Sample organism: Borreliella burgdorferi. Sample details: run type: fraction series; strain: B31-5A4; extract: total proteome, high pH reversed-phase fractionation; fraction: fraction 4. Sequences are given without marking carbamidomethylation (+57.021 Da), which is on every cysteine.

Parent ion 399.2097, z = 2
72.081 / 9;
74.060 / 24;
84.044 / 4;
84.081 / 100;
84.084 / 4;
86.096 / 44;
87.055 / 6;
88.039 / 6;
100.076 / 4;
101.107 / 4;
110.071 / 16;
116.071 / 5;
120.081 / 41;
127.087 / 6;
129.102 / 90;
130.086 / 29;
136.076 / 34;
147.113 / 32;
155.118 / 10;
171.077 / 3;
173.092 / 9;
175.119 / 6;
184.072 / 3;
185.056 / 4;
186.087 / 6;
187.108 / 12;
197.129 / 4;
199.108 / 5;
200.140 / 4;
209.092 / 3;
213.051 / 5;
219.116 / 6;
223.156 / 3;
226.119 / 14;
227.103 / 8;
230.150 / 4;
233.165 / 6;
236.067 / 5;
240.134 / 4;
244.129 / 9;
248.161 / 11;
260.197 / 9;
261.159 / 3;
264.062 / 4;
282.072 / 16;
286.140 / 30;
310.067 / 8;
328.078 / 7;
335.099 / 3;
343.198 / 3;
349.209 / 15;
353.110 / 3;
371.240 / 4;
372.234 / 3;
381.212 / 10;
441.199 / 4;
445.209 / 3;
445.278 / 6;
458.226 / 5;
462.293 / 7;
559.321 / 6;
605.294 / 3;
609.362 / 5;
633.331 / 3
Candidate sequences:
1. SVGIT(+79.97)LK, 0.60
2. S(+79.97)VGITLK, 0.35
Localization is not certain.
Peak identities for the leading candidate: Imm-K-NH3 84.08, y1-H2O 129.10, Imm-L/I 86.10, y1 147.11, y1-NH3 130.09, b3-H2O 226.12, b2 187.11, Imm-V 72.08, b3 244.13, y2 260.20, Imm-K 101.11